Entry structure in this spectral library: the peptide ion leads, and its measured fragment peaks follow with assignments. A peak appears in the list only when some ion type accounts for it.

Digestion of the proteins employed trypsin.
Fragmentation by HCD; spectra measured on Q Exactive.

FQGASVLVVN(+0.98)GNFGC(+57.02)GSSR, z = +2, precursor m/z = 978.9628
175.12 94 y1
186.09 51 QG internal
257.12 56 QGA internal
276.13 211 b2
333.15 157 b3
376.20 51 a4
404.19 110 b4
562.30 61 a6
572.28 102 b6-H2O
590.29 81 b6
623.26 77 y6
685.37 100 b7-H2O
784.44 98 b8-H2O
802.44 107 b8
941.38 407 y9
1056.41 780 y10
1155.48 999 y11
1254.55 530 y12
1367.63 546 y13
1466.69 128 y14
1553.73 163 y15
1681.79 135 y17
Chance of being right: 99%

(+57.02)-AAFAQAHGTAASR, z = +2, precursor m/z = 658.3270
101.07 385 a1
120.08 190 imm(F)
172.11 628 a2
175.12 813 y1
200.10 999 b2
219.11 69 AF internal
347.17 595 b3
418.21 244 b4
485.24 194 y10^2
546.26 78 b5
558.78 511 y11^2
562.29 485 y6
594.30 319 y12^2
617.30 195 b6
649.31 138 prec-H2O^2
699.35 582 y7
754.36 198 b7
770.39 551 y8
898.44 425 y9
969.49 411 y10
1116.55 450 y11
Chance of being right: 85%

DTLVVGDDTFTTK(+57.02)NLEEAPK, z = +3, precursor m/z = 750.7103
171.15 32 VV-CO internal
185.16 97 LV-CO internal
187.14 19 TL-CO internal
189.09 104 a2
199.07 119 b2-H2O
199.14 20 VV internal
213.16 64 LV internal
215.14 21 TL internal
217.08 189 b2
226.15 45 y2-H2O
244.16 292 y2
249.12 21 TF internal
302.17 32 a3
312.15 654 b3-H2O
315.20 103 y3
330.16 462 b3
387.15 21 VGDD internal
389.13 23 GDDT internal
401.24 54 a4
411.22 34 b4-H2O
429.23 277 b4
444.24 58 y4
528.30 37 b5
573.29 40 y5
594.31 30 y10^2
667.85 38 y11^2
686.37 29 y6
718.38 90 y12^2
775.88 84 y13^2
800.41 84 y7
833.40 74 y14^2
852.90 51 y15-H2O^2
861.91 719 y15^2
902.44 74 y16-H2O^2
911.44 999 y16^2
952.47 31 y17-NH3^2
960.98 365 y17^2
985.53 63 y8
1017.52 74 y18^2
1086.57 88 y9
1187.62 136 y10
1334.69 56 y11
1435.73 18 y12
Chance of being right: 90%